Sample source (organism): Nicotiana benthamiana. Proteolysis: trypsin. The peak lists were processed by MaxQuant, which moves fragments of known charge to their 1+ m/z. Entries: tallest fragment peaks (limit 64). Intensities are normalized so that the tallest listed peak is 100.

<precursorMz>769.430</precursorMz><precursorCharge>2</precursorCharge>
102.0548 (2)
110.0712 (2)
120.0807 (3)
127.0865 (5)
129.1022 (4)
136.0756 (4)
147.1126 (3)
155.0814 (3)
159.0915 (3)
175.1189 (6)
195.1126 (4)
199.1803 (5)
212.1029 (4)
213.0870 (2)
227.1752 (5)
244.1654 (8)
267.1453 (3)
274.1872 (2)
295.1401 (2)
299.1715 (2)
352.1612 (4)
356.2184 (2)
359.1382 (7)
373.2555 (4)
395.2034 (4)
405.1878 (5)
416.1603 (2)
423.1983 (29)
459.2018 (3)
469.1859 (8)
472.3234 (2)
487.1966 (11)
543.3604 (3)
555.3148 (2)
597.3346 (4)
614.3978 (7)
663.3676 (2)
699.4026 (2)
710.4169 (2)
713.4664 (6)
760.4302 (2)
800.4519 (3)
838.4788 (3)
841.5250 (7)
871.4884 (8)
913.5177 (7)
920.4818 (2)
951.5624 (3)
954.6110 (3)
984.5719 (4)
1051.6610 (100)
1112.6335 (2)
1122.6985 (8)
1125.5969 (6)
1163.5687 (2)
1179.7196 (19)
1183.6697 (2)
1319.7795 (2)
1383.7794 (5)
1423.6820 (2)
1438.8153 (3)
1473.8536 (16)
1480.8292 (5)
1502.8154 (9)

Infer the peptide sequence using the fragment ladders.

Charge 2+ and m/z 769.430 put the neutral mass of the precursor at 1536.845 Da.

y ladder, read from the C-terminal end, beginning with water plus a proton (19.018):
y1 175.1189: +156.1011 = R
y2 274.1872: +99.0683 = V
y3 373.2555: +99.0683 = V
y4 472.3234: +99.0679 = V
y5 543.3604: +71.0370 = A
y6 614.3978: +71.0374 = A
y7 713.4664: +99.0686 = V
y8 841.5250: +128.0586 = Q
y9 954.6110: +113.0860 = L/I
y10 1051.6610: +97.0500 = P
y11 1122.6985: +71.0375 = A
y12 1179.7196: +57.0211 = G
y14 1383.7794: +204.0598 = possibly G + M(+15.99) (order not shown)
y15 1480.8292: +97.0498 = P
Subtracting the last y ion from MH+: 57.02 = G

b series | from N-terminus | start H+ (1.007):
b2 155.0814: +154.0741 = possibly G + P (order not shown)
b3 212.1029: +57.0215 = G
b4 359.1382: +147.0353 = M(+15.99)
b5 416.1603: +57.0221 = G
b6 487.1966: +71.0363 = A

matched_peptide = GPGM[Oxidation]GAPLQVAAVVVR; calculated_mass = 1536.845 Da. Caveat: nothing in these steps tells L from I.

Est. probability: 0.99
Explained peaks: a2 at 127.0865; b2 at 155.0814; y1 at 175.1189; b3 at 212.1029; y2 at 274.1872; b4-CH4SO at 295.1401; internal-QVA at 299.1715; b5-CH4SO at 352.1612; b4 at 359.1382; y3 at 373.2555; b5 at 416.1603; b6-CH4SO at 423.1983; a6 at 459.2018; b6-H2O at 469.1859; y4 at 472.3234; b6 at 487.1966; y5 at 543.3604; y6 at 614.3978; y7 at 713.4664; parent-H2O^2 at 760.4302; y8 at 841.5250; y9 at 954.6110; y10 at 1051.6610; y11 at 1122.6985; y12 at 1179.7196; y14-CH4SO at 1319.7795; y14 at 1383.7794; y15 at 1480.8292